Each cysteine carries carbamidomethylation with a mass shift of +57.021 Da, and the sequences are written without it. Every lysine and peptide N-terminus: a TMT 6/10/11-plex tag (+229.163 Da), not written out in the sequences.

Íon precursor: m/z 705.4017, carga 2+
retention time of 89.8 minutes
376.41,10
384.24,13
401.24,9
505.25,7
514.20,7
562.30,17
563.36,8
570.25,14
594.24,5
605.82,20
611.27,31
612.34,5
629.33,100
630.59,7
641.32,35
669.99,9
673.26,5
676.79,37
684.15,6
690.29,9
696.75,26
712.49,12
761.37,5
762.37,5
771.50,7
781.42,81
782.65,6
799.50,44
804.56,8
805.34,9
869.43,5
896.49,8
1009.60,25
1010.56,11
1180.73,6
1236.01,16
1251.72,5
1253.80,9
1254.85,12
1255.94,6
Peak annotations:
- y3 +PER, 401.24
- y5 +PI, 611.27
- y7 +AV, 781.42
- y9 +ND, 1010.56
- y10^2+ +L, 562.30
- b4, 629.33
- b6 +AV, 799.50
- b8 +PI, 1009.60
- y3-17, 384.24
- y5-17, 594.24
- a6, 771.50
- y8 or b7, 896.49
Interpretation: GLNDAVPIPER
P(correct): 99%
Formula: C59[13C]4H105N16[15N]O19; Matched intensity: 53%; Bonds covered: 5 of 10; Protein: Uncharacterized protein (PAPYR_6547, A0ABQ8UF06); Residues: 9-19; Species: Paratrimastix pyriformis; Measured neutral mass: 1408.789 Da; Stretches of unproven order: N3-D4, A5-V6, P7-I8, P9-R11

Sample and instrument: In terms of species, the sample is from Paratrimastix pyriformis. Sample conditions: material: cells; tmt channels: differential centrifugation subcellular fractions (LOPIT). Cleaved with trypsin. Data were collected with CID fragmentation on Orbitrap Fusion. Expect fragment mass errors of up to 0.5 m/z.